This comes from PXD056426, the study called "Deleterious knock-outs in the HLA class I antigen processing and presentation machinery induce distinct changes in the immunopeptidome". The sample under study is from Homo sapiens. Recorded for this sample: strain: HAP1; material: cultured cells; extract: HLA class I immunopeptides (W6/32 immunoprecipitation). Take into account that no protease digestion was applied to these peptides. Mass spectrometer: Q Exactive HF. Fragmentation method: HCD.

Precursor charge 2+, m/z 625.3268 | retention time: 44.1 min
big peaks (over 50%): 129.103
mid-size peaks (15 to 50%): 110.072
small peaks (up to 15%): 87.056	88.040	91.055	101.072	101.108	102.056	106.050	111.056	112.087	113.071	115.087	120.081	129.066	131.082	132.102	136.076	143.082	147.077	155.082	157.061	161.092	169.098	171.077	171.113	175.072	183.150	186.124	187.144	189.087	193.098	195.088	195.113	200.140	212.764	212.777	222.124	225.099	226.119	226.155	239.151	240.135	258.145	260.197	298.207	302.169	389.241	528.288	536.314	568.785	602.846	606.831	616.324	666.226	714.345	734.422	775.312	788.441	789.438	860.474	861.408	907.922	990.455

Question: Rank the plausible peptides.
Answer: KEQEAQFEKL
Probability correct: 99%
Also possible: none in contention

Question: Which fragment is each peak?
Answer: 101.072 = immonium Q; 101.108 = a1; 102.056 = immonium E; 120.081 = immonium F; 132.102 = y1; 240.135 = b2-H2O; 258.145 = b2; 260.197 = y2; 389.241 = y3; 536.314 = y4; 616.324 = precursor-H2O++; 714.345 = b6; 861.408 = b7; 990.455 = b8

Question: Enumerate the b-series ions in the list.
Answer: b2, b6, b7 and b8.

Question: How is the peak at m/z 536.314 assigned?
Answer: You are looking at y4 at m/z 536.314, which corresponds to the last 4 residues (FEKL), charge 1+.

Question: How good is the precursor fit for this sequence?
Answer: By calculation the m/z is 625.3248, which means an error of +3.2 ppm.